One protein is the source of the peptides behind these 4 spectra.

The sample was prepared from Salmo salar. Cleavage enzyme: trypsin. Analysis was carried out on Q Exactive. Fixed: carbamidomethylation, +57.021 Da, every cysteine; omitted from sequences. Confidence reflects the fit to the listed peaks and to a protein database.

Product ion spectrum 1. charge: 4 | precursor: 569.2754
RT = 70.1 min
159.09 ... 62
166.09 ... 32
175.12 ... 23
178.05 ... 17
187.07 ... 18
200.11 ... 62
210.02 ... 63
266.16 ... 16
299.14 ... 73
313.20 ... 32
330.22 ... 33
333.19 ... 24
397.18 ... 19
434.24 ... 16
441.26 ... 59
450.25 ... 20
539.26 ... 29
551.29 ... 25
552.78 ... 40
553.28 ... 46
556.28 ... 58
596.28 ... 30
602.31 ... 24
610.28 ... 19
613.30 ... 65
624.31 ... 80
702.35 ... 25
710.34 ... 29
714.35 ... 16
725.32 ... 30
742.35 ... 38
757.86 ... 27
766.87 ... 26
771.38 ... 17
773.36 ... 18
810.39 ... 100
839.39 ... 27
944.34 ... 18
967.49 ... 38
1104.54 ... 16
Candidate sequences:
1. (carb)-RLQDGEEAEVHKEFETWK (0.85)
Fragment annotation:
159.09 ... 62 [imm(W)]
166.09 ... 32 [unassigned]
175.12 ... 23 [unassigned]
178.05 ... 17 [unassigned]
187.07 ... 18 [internal GE]
200.11 ... 62 [b1]
210.02 ... 63 [unassigned]
266.16 ... 16 [internal HK]
299.14 ... 73 [unassigned]
313.20 ... 32 [b2]
330.22 ... 33 [unassigned]
333.19 ... 24 [y2]
397.18 ... 19 [unassigned]
434.24 ... 16 [y3]
441.26 ... 59 [b3]
450.25 ... 20 [unassigned]
539.26 ... 29 [b4-NH3]
551.29 ... 25 [unassigned]
552.78 ... 40 [y8(2+)]
553.28 ... 46 [y8(2+) M+1]
556.28 ... 58 [b4]
596.28 ... 30 [b5-NH3]
602.31 ... 24 [y9(2+)]
610.28 ... 19 [unassigned]
613.30 ... 65 [b5]
624.31 ... 80 [unassigned]
702.35 ... 25 [y11(2+)]
710.34 ... 29 [unassigned]
714.35 ... 16 [a6]
725.32 ... 30 [b6-NH3]
742.35 ... 38 [b6]
757.86 ... 27 [y12-H2O(2+)]
766.87 ... 26 [y12(2+)]
771.38 ... 17 [unassigned]
773.36 ... 18 [unassigned]
810.39 ... 100 [unassigned]
839.39 ... 27 [y6]
944.34 ... 18 [unassigned]
967.49 ... 38 [y7]
1104.54 ... 16 [y8]

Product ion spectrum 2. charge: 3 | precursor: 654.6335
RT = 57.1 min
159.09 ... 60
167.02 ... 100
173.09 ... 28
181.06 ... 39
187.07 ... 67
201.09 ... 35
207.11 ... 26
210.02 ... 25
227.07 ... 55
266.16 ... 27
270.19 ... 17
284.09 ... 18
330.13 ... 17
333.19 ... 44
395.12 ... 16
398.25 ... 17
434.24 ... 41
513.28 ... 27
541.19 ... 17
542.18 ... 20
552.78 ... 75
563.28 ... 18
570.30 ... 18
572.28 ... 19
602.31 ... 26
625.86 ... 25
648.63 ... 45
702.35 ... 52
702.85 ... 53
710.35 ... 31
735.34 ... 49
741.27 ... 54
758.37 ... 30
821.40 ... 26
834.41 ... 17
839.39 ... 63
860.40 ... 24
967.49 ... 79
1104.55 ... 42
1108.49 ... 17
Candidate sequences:
1. QDGEEAEVHKEFETWK (0.99)
Fragment annotation:
159.09 ... 60 [imm(W)]
167.02 ... 100 [unassigned]
173.09 ... 28 [internal EA-CO]
181.06 ... 39 [unassigned]
187.07 ... 67 [internal GE]
201.09 ... 35 [internal EA]
207.11 ... 26 [unassigned]
210.02 ... 25 [unassigned]
227.07 ... 55 [b2-NH3]
266.16 ... 27 [internal HK]
270.19 ... 17 [unassigned]
284.09 ... 18 [b3-NH3]
330.13 ... 17 [internal EEA]
333.19 ... 44 [y2]
395.12 ... 16 [unassigned]
398.25 ... 17 [unassigned]
434.24 ... 41 [y3]
513.28 ... 27 [unassigned]
541.19 ... 17 [b5-H2O]
542.18 ... 20 [b5-NH3]
552.78 ... 75 [y8(2+)]
563.28 ... 18 [y4]
570.30 ... 18 [unassigned]
572.28 ... 19 [unassigned]
602.31 ... 26 [y9(2+)]
625.86 ... 25 [unassigned]
648.63 ... 45 [parent-H2O(3+)]
702.35 ... 52 [y11(2+)]
702.85 ... 53 [y11(2+) M+1]
710.35 ... 31 [y5]
735.34 ... 49 [unassigned]
741.27 ... 54 [b7-H2O]
758.37 ... 30 [unassigned]
821.40 ... 26 [unassigned]
834.41 ... 17 [unassigned]
839.39 ... 63 [y6]
860.40 ... 24 [unassigned]
967.49 ... 79 [y7]
1104.55 ... 42 [y8]
1108.49 ... 17 [unassigned]

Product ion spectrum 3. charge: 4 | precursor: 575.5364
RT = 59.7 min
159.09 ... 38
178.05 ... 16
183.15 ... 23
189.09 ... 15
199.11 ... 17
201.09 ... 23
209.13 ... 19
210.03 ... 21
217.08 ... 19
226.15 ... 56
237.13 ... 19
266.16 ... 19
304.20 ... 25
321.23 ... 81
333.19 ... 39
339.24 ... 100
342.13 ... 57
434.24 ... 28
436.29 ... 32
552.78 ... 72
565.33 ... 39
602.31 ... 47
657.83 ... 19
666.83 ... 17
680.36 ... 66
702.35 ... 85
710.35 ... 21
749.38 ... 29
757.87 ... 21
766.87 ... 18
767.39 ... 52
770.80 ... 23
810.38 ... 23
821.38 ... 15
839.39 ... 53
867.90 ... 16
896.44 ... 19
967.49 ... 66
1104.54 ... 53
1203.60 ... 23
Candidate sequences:
1. KPLPEDSEAEVHKEFETWK (0.98)
Fragment annotation:
159.09 ... 38 [imm(W)]
178.05 ... 16 [unassigned]
183.15 ... 23 [unassigned]
189.09 ... 15 [internal SE-CO]
199.11 ... 17 [unassigned]
201.09 ... 23 [internal EA]
209.13 ... 19 [b2-NH3]
210.03 ... 21 [unassigned]
217.08 ... 19 [internal SE]
226.15 ... 56 [b2]
237.13 ... 19 [internal VH]
266.16 ... 19 [internal HK]
304.20 ... 25 [unassigned]
321.23 ... 81 [b3-H2O]
333.19 ... 39 [y2]
339.24 ... 100 [b3]
342.13 ... 57 [internal PED]
434.24 ... 28 [y3]
436.29 ... 32 [b4]
552.78 ... 72 [y8(2+)]
565.33 ... 39 [b5]
602.31 ... 47 [y9(2+)]
657.83 ... 19 [unassigned]
666.83 ... 17 [unassigned]
680.36 ... 66 [b6]
702.35 ... 85 [y11(2+)]
710.35 ... 21 [y5]
749.38 ... 29 [b7-H2O]
757.87 ... 21 [y12-H2O(2+)]
766.87 ... 18 [y12(2+)]
767.39 ... 52 [b7]
770.80 ... 23 [unassigned]
810.38 ... 23 [y13(2+)]
821.38 ... 15 [y6-H2O]
839.39 ... 53 [y6]
867.90 ... 16 [y14(2+)]
896.44 ... 19 [b8]
967.49 ... 66 [unassigned]
1104.54 ... 53 [y8]
1203.60 ... 23 [y9]

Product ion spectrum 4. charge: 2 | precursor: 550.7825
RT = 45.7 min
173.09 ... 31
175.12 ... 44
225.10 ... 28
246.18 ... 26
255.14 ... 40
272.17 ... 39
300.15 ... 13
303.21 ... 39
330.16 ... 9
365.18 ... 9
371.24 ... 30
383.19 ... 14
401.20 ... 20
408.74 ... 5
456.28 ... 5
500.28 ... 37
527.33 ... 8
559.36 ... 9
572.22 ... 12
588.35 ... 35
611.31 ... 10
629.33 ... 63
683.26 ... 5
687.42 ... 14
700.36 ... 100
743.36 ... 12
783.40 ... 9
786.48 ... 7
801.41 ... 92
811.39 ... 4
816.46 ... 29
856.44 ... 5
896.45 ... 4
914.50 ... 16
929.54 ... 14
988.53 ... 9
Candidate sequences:
1. ADLTAEEVPR (0.99)
Fragment annotation:
173.09 ... 31 [internal TA]
175.12 ... 44 [y1]
225.10 ... 28 [unassigned]
246.18 ... 26 [unassigned]
255.14 ... 40 [y2-NH3]
272.17 ... 39 [y2]
300.15 ... 13 [b3]
303.21 ... 39 [unassigned]
330.16 ... 9 [internal DLT]
365.18 ... 9 [unassigned]
371.24 ... 30 [y3]
383.19 ... 14 [b4-H2O]
401.20 ... 20 [b4]
408.74 ... 5 [unassigned]
456.28 ... 5 [unassigned]
500.28 ... 37 [y4]
527.33 ... 8 [unassigned]
559.36 ... 9 [unassigned]
572.22 ... 12 [unassigned]
588.35 ... 35 [unassigned]
611.31 ... 10 [y5-H2O]
629.33 ... 63 [y5]
683.26 ... 5 [unassigned]
687.42 ... 14 [unassigned]
700.36 ... 100 [y6]
743.36 ... 12 [unassigned]
783.40 ... 9 [y7-H2O]
786.48 ... 7 [unassigned]
801.41 ... 92 [y7]
811.39 ... 4 [unassigned]
816.46 ... 29 [unassigned]
856.44 ... 5 [unassigned]
896.45 ... 4 [unassigned]
914.50 ... 16 [y8]
929.54 ... 14 [unassigned]
988.53 ... 9 [unassigned]

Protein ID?
Cystein proteinase inhibitor protein salarin (salarin, Q70SU8).

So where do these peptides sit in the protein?
KPLPEDSEAEVHKEFETWK (20-38), RLQDGEEAEVHKEFETWK (261-278), QDGEEAEVHKEFETWK (263-278), ADLTAEEVPR (327-336).

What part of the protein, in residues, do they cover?
Sequence coverage: 47/342 residues, 14%.